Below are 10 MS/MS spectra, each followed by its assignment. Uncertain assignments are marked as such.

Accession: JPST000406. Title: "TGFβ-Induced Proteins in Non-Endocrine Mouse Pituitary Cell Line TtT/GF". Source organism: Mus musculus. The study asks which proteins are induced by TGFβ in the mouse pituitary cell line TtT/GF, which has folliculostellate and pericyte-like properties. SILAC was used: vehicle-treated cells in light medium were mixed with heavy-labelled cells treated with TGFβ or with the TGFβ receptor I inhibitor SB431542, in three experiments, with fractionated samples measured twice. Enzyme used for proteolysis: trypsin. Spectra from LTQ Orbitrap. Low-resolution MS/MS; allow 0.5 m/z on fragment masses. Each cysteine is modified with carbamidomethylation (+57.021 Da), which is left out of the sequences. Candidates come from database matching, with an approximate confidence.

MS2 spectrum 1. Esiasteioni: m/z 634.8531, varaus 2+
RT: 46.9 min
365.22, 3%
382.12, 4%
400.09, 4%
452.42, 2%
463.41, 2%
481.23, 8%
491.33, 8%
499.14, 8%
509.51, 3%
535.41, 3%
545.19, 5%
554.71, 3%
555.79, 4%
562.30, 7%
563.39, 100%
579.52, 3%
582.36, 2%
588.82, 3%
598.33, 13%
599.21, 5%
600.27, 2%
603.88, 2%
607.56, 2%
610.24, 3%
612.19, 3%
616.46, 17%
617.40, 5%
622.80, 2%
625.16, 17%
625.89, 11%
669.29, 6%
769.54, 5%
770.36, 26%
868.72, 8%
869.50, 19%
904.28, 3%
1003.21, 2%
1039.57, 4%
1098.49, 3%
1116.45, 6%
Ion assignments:
365.22,y3
452.42,y4
669.29,y6
770.36,y7
869.50,y8
1039.57,y10
555.79,y11^2+
400.09,b5
499.14,b6
904.28,b10
1116.45,b12
491.33,y5-H2O
382.12,b5-H2O
481.23,b6-H2O
582.36,b7-H2O
1098.49,b12-H2O
625.89,precursor-H2O^2+
Proposed peptides: {"ASAGLVTCGSVLK(+6.02)": "secure"}
Precursor mass error: +1.2 ppm
Intensity explained: 36%
Bonds covered: 8 of 12
From protein: Stromal cell-derived factor 2-like protein 1 (Sdf2l1, Q9ESP1)
Order taken from the database: A1-S2, G4-L5, C8-G9, V11-L12

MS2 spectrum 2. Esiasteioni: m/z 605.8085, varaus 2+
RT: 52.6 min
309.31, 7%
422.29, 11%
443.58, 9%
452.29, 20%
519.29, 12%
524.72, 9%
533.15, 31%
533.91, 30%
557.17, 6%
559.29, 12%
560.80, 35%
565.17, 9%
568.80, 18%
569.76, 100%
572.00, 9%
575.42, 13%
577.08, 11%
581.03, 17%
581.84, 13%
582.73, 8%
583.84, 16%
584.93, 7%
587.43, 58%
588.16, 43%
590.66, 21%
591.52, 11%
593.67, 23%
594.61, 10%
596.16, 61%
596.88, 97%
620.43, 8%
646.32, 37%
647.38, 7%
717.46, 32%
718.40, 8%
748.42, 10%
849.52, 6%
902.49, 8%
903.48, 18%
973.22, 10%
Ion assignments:
309.31,y3
422.29,y4
559.29,y5
646.32,y6
717.46,y7
903.48,y8
452.29,y8^2+
565.17,b5
902.49,b8
596.88,precursor-H2O^2+
647.38,y6 isotope
718.40,y7 isotope
Proposed peptides: {"SGYWASHLAGR(+6.02)": "secure"}
Precursor mass error: +3.1 ppm
Intensity explained: 31%
Bonds covered: 6 of 10
From protein: UDP-glucose:glycoprotein glucosyltransferase 1 (Uggt1, Q6P5E4)
Order taken from the database: S1-Y3, A9-R11

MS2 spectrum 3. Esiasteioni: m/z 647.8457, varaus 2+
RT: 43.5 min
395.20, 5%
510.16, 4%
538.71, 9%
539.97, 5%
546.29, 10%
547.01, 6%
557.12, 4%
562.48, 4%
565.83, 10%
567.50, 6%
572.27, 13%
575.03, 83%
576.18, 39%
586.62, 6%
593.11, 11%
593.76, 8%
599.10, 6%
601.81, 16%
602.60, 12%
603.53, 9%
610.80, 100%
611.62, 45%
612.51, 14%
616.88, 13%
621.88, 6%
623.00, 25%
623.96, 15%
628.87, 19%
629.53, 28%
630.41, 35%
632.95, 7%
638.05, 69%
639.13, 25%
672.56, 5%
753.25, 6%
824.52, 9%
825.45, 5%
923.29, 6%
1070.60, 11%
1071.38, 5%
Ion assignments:
395.20,y3
753.25,y7
824.52,y8
1070.60,y10
825.45,y8 isotope
Proposed peptides: {"SHFVAASLSNQK(+6.02)": "favoured"}

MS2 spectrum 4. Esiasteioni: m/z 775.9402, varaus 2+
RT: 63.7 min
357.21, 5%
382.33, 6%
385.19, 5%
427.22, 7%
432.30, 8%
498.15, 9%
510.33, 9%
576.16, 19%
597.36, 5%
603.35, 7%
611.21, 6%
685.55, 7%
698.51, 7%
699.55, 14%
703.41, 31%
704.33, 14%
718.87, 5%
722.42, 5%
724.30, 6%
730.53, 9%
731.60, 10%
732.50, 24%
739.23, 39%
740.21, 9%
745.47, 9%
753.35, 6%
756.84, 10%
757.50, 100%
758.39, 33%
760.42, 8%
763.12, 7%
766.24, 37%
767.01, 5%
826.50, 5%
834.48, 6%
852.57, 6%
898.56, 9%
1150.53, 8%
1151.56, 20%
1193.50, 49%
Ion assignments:
432.30,y4
699.55,y7
898.56,y10
1151.56,y13
724.30,b9
852.57,b11
382.33,b5-H2O
834.48,b11-H2O
Proposed peptides: {"GATGLPGVAGAPGLPGPR(+6.02)": "outside chance"}

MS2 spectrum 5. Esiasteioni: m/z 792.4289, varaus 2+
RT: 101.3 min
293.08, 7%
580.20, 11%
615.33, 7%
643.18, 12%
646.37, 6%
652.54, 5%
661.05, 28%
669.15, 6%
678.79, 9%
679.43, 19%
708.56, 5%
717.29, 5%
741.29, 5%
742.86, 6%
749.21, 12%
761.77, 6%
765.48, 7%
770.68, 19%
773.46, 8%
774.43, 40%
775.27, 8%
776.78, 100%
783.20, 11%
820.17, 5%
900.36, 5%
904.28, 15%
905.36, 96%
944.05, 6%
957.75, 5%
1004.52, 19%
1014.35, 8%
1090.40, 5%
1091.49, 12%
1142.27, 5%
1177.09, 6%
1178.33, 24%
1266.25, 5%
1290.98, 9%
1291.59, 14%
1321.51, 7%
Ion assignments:
905.36,y7
1004.52,y8
1091.49,y9
1178.33,y10
1291.59,y11
646.37,y11^2+
293.08,b2
580.20,b5
679.43,b6
783.20,precursor-H2O^2+
Proposed peptides: {"YEISSVPTFLFFK(+6.02)": "secure"}
Precursor mass error: +3.4 ppm
Intensity explained: 37%
Bonds covered: 5 of 12
From protein: Glutaredoxin-3 (Glrx3, Q9CQM9)
Order taken from the database: Y1-E2, P7-K13

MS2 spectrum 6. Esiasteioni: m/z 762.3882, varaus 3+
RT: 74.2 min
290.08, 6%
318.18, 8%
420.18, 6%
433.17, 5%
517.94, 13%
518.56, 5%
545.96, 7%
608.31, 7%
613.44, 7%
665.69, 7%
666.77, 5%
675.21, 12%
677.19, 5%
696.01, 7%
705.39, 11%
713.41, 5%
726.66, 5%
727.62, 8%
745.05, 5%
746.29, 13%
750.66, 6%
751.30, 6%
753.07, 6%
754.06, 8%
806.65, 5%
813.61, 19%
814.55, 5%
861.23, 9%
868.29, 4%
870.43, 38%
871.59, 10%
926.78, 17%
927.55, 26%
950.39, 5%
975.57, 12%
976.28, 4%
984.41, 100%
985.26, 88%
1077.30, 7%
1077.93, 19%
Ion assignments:
420.18,y4
984.41,y9
613.44,y11^2+
813.61,y15^2+
870.43,y16^2+
926.78,y17^2+
1077.93,y19^2+
318.18,b2
433.17,b3
545.96,b4
861.23,b7
975.57,y18-H2O^2+
290.08,a2
Proposed peptides: {"MWDLNSNQAIQIAQHDAPVK(+6.02)": "secure"}
Precursor mass error: +2.7 ppm
Intensity explained: 47%
Bonds covered: 9 of 19
Order taken from the database: S6-N7, Q8-A9, I10-Q11, I12-D16, A17-K20

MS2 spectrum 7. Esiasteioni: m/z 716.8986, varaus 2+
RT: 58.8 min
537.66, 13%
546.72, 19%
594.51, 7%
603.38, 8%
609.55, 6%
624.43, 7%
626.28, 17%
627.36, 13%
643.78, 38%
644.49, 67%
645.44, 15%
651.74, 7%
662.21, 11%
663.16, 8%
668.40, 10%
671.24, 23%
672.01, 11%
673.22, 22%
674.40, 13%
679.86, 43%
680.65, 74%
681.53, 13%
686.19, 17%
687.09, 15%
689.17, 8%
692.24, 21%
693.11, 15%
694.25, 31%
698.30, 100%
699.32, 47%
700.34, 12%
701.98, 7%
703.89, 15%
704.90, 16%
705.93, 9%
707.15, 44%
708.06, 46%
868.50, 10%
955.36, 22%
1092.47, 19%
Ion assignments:
868.50,y9
955.36,y10
1092.47,y11
546.72,y11^2+
603.38,y12^2+
594.51,y12-H2O^2+
708.06,precursor-H2O^2+
Proposed peptides: {"NLLHSLQSSGVGSK(+6.02)": "favoured"}

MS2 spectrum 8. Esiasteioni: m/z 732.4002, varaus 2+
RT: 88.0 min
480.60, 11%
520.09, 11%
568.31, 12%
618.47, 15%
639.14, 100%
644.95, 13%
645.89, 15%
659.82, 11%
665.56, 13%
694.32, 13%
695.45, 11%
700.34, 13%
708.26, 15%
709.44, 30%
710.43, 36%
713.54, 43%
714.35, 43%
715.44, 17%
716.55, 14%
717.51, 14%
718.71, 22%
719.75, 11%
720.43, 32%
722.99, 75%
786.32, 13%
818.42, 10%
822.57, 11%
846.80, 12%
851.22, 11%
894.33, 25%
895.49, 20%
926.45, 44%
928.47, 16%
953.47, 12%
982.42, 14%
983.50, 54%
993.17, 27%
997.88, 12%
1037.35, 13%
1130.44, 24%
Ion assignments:
714.35,y6
926.45,y8
983.50,y9
1130.44,y10
639.14,y11^2+
520.09,b5-H2O
722.99,precursor-H2O^2+
715.44,y6 isotope
Proposed peptides: {"SVFFGPDFITVTK(+6.02)": "favoured"}

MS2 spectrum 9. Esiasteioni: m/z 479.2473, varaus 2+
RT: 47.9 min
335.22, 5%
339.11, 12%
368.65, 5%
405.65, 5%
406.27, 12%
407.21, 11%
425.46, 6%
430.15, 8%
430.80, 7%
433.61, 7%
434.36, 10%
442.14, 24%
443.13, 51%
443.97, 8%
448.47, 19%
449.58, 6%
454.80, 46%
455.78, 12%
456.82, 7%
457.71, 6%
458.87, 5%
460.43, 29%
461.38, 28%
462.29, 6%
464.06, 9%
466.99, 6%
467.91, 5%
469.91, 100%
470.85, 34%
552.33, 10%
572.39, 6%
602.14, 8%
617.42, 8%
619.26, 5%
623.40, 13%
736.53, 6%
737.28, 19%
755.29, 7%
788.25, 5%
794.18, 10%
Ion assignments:
339.11,y2
552.33,y4
623.40,y5
737.28,y6
794.18,y7
335.22,b3
406.27,b4
619.26,b6
602.14,b6-NH3
788.25,b7-NH3
469.91,precursor-H2O^2+
Proposed peptides: {"YGNANVWK(+6.02)": "secure"}
Precursor mass error: -1.1 ppm
Intensity explained: 34%
Bonds covered: 5 of 7
Order taken from the database: N5-V6, W7-K8

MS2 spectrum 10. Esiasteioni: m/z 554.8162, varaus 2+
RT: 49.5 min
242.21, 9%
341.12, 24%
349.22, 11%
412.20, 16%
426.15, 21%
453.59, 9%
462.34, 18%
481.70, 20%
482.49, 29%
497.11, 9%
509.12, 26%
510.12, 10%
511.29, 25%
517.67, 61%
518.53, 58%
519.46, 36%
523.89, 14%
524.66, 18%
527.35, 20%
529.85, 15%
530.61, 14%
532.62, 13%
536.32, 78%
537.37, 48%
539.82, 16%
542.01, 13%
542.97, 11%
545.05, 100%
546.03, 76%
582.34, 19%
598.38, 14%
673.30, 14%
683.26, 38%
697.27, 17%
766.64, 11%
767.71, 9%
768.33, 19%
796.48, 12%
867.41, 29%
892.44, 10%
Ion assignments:
341.12,y2
412.20,y3
511.29,y4
582.34,y5
683.26,y6
796.48,y7
426.15,b5
527.35,b6
598.38,b7
697.27,b8
768.33,b9
892.44,y8-NH3
509.12,b6-H2O
510.12,b6-H2O isotope
Proposed peptides: {"GAALITAVACR(+6.02)": "secure"}
Precursor mass error: +1.1 ppm
Intensity explained: 27%
Bonds covered: 6 of 10
From protein: Hexokinase-2 (Hk2, O08528)
Order taken from the database: G1-L4, C10-R11